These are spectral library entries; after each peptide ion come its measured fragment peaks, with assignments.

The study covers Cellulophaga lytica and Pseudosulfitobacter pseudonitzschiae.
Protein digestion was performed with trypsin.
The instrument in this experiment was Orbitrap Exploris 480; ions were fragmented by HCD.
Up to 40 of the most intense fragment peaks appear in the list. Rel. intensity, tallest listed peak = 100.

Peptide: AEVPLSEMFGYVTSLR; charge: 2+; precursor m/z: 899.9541
(120.081, 10) = imm. F
(173.092, 11) = a2+
(183.150, 29)
(201.087, 48) = b2+
(211.144, 20)
(244.093, 16)
(298.177, 12) = int PLS
(315.167, 13)
(343.162, 26)
(357.177, 37)
(427.220, 15) = int PLSE
(428.252, 25)
(430.301, 12)
(456.247, 22)
(474.202, 12)
(476.284, 11) = y4+
(575.352, 11) = y5+
(587.288, 11)
(670.325, 10)
(750.383, 48) = y13++
(750.883, 48) = y13++ M+1
(759.462, 14)
(795.437, 38) = y7+
(846.496, 16)
(863.483, 65)
(891.986, 12)
(942.507, 39) = y8+
(1019.571, 25)
(1056.632, 62)
(1073.546, 29) = y9+
(1113.653, 97)
(1148.614, 20)
(1202.588, 20) = y10+
(1214.700, 100)
(1289.619, 56) = y11+
(1295.681, 10)
(1345.741, 88)
(1402.709, 14) = y12+
(1444.803, 15)
(1499.758, 41) = y13+
Confidence: 0.99